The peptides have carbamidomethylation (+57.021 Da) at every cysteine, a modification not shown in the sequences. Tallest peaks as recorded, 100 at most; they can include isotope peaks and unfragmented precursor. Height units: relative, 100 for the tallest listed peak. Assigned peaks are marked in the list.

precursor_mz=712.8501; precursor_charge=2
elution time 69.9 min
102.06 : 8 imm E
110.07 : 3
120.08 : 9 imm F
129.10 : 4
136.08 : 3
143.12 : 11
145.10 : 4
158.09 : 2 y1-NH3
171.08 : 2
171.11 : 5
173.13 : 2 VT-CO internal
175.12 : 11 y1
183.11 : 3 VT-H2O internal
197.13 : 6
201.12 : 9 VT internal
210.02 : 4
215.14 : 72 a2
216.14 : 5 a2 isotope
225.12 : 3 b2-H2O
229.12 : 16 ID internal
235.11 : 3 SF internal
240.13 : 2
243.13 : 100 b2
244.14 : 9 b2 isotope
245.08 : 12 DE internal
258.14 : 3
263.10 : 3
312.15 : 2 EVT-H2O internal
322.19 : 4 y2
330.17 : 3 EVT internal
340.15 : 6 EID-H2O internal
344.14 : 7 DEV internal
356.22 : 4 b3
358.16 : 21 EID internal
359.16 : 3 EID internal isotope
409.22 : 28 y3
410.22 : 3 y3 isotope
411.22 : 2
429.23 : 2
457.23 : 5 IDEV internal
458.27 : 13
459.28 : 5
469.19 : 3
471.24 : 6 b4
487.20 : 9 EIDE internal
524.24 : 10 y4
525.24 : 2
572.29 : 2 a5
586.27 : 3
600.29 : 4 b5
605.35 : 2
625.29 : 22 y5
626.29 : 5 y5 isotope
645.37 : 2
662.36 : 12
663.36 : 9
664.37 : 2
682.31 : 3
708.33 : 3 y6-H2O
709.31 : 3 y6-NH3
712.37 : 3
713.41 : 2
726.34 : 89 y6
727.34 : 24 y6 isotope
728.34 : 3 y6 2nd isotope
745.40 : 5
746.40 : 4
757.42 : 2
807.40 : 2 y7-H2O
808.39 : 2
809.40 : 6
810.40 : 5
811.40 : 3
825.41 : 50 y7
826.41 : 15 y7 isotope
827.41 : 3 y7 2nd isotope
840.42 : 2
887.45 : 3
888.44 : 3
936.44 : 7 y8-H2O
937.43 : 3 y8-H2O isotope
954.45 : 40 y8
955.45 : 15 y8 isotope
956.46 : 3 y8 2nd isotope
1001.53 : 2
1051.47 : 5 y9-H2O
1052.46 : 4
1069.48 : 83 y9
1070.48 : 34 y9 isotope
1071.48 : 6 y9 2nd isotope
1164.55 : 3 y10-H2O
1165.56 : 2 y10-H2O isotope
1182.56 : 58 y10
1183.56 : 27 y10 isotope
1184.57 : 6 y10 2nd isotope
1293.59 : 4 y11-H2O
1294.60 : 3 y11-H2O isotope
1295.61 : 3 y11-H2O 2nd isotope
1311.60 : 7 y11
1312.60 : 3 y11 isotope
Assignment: LEIDEVTTDSFR
Reliability: confident, 99%
Precursor error: +1.8 ppm
Explained intensity: 85%
Bonds covered: 11 of 11
Source protein: Collagen alpha-1(XIV) chain (COL14A1, Q05707)
Location: 630-641
Residues whose order the peaks leave open: none

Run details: In terms of species, the sample is from Homo sapiens. Sample conditions: material: lung tissue; clinical group: adjacent non-malignant lung tissue; method: nanoLC-MS/MS, Q Exactive Plus, data-dependent, label-free. Note that fragmentation was by HCD.